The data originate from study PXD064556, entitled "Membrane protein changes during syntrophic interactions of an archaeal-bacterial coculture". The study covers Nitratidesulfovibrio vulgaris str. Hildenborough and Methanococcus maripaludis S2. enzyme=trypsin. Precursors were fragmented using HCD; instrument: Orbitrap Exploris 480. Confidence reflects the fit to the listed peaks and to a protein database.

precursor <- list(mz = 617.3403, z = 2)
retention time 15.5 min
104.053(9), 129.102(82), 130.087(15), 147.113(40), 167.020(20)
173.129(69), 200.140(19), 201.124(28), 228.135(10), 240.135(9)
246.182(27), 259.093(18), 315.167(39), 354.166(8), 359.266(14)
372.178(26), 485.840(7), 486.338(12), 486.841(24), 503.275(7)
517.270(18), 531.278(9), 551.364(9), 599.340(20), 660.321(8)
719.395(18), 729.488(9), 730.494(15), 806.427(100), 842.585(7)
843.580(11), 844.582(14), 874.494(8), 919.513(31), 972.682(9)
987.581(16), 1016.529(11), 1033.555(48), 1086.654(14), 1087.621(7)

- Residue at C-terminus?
  Lysine (K).

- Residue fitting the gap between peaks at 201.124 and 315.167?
  Observed 114.043, residue mass 114.043, matched to asparagine (N).

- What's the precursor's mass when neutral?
  By the relation M = (m/z − 1.00728) × 2, M is 1232.666 Da.

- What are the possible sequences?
    SLNISSDKLEK (very high)

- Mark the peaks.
  y1-H2O	129.102
y1-NH3	130.087
y1	147.113
a2	173.129
internal LN-CO	200.140
b2	201.124
internal LN	228.135
b3	315.167
y6	719.395
y7	806.427
y8	919.513
y9-NH3	1016.529
y9	1033.555

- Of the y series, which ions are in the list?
  y1, y6, y7, y8 and y9.